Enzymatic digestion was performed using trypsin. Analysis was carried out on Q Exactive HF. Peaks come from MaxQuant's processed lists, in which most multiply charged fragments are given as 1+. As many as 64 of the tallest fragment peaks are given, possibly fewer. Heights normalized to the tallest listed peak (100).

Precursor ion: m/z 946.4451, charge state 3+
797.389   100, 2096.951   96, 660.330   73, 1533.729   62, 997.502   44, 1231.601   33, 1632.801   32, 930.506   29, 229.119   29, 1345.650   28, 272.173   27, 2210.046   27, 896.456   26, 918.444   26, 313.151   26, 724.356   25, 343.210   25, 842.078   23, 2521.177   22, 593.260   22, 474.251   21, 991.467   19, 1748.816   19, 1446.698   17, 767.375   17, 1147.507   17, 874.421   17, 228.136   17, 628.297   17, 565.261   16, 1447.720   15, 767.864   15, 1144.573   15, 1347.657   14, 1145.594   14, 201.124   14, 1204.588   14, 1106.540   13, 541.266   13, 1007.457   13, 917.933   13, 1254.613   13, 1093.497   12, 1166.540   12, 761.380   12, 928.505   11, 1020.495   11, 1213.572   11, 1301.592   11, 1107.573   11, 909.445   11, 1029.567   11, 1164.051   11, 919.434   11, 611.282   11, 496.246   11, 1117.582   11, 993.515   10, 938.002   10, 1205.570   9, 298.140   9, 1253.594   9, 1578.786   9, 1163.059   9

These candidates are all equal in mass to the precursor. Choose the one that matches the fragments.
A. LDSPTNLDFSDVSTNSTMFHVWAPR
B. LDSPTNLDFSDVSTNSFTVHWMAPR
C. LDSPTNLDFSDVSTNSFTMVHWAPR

B. Counting the matched b and y ions gives 16 for A, 21 for B and 18 for C.

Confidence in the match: secure
Annotation:
a2	201.124
int. NL	228.136
b2	229.119
y2	272.173
b3-H2O	298.140
int. PTN	313.151
y3	343.210
y4	474.251
b5-H2O	496.246
int. PTNLD	541.266
b6	628.297
y5	660.330
b7-NH3	724.356
y13 2+	767.375
y6	797.389
y15 2+	874.421
y7	896.456
y16 2+	917.933
y17 2+	991.467
y8	997.502
y9	1144.573
y10	1231.601
y11	1345.650
y12	1446.698
y13	1533.729
y14	1632.801
y18	2096.951
y19	2210.046